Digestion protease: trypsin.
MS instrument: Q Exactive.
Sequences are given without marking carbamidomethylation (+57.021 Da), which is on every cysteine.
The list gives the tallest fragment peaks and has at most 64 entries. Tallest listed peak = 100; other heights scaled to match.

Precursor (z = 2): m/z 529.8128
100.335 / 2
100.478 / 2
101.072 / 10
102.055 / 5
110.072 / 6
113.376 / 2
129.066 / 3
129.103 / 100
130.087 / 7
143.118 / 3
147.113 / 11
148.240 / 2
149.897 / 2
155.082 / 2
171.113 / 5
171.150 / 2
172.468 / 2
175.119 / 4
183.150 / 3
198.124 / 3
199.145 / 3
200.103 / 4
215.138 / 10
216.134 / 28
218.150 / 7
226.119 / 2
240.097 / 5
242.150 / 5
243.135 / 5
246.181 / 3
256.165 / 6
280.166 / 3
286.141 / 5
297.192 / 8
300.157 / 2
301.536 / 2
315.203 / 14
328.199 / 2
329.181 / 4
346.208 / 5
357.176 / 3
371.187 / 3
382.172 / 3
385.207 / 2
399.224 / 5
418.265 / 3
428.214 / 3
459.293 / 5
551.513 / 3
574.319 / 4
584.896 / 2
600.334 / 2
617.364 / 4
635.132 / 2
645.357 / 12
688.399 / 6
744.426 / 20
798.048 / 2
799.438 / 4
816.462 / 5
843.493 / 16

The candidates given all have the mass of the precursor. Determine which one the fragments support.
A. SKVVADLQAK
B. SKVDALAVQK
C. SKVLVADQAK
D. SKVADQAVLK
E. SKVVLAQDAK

It's A: SKVVADLQAK.

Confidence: near certain
Fragment assignments:
  129.103 y1-H2O
  216.134 b2
  744.426 y7
  843.493 y8
  315.203 b3
  645.357 y6
  147.113 y1
  101.072 imm. Q
  297.192 b3-H2O
  130.087 y1-NH3
  218.150 y2
  286.141 internal VAD
  346.208 y3
  459.293 y4
  399.224 internal VADL
  574.319 y5
  329.181 y3-NH3
  198.124 b2-H2O
  357.176 internal DLQ
  428.214 internal ADLQ
  385.207 internal VVAD
  300.157 internal ADL
  600.334 b6
  328.199 y3-H2O